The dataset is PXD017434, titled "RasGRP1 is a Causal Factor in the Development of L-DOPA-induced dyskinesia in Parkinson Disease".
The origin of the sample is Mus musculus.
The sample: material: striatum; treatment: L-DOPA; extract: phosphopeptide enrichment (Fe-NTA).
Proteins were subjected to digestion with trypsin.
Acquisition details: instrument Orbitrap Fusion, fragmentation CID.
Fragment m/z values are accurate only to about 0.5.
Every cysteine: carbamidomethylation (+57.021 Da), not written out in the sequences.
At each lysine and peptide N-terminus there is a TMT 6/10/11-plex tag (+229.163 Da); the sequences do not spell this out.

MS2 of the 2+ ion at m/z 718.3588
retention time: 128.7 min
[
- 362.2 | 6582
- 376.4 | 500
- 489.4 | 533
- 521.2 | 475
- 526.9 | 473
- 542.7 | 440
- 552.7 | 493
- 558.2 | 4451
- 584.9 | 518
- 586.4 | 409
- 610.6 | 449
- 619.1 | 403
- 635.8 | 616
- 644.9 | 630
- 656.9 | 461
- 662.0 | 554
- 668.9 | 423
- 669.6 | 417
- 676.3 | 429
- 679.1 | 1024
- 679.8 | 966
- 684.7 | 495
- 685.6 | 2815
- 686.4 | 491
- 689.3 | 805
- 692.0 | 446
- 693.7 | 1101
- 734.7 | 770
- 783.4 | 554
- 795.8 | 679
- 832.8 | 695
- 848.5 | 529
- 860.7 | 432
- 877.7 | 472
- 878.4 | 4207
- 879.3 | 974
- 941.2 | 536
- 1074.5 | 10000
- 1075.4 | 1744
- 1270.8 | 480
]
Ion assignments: 362.2 = y3 +PVM[Oxidation], 558.2 = y5 +PV, 878.4 = b6, 1074.5 = b8 +PV, 1270.8 = b10 +PV, 877.7 = b7-H3PO4, 879.3 = b6 13C, 1075.4 = b8 13C
Peptide call: SPTS[Phospho]PVPVPVM[Oxidation] - 0.65 / SPT[Phospho]SPVPVPVM[Oxidation] - 0.10 / S[Phospho]PTSPVPVPVM[Oxidation] - 0.10
Protein's organism: Mus musculus
Precursor neutral mass: 1434.703 Da